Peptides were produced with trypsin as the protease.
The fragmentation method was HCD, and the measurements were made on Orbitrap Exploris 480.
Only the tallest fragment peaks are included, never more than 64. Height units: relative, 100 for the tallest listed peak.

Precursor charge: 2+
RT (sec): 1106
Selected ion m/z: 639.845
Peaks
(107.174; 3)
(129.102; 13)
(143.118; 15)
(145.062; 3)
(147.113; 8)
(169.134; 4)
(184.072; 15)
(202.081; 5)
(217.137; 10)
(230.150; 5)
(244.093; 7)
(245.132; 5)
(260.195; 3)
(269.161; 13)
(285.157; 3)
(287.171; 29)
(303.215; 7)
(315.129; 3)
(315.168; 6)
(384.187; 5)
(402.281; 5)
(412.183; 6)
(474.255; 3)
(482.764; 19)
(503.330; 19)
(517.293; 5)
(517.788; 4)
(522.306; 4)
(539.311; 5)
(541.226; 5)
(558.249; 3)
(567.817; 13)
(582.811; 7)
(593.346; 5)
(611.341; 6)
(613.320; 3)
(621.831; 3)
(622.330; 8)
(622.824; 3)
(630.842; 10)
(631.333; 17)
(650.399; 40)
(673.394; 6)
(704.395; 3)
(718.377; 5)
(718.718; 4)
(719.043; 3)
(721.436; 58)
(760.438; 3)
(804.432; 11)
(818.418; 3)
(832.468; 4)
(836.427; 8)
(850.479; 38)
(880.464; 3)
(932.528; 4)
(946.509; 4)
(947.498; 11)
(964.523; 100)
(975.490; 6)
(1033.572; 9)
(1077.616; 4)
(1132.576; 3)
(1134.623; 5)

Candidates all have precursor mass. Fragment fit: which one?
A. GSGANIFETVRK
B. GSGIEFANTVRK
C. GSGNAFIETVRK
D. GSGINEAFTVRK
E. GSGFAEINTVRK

GSGINEAFTVRK (D). The matched b and y ions number 12 for A, 15 for B, 12 for C, 18 for D and 12 for E.

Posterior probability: 99%
Fragment ions:
* 147.113 = y1
* 303.215 = y2
* 402.281 = y3
* 503.330 = y4
* 650.399 = y5
* 721.436 = y6
* 850.479 = y7
* 964.523 = y8
* 482.764 = y8++
* 1077.616 = y9
* 539.311 = y9++
* 1134.623 = y10
* 567.817 = y10++
* 145.062 = b2
* 202.081 = b3
* 315.168 = b4
* 558.249 = b6
* 1132.576 = b11
* 129.102 = y1-H2O
* 832.468 = y7-H2O
* 946.509 = y8-H2O
* 947.498 = y8-NH3
* 474.255 = y8-NH3++
* 184.072 = b3-H2O
* 412.183 = b5-NH3
* 541.226 = b6-NH3
* 287.171 = a4
* 630.842 = precursor-H2O++
* 631.333 = precursor-NH3++
* 244.093 = NE internal
* 285.157 = GIN internal
* 315.129 = NEA internal
Likely interfering peptide: IMTKMGEQVLK [z=2] - b2 245.132, y2 260.195, y6 673.394, y7 804.432, y8 932.528, y9 1033.572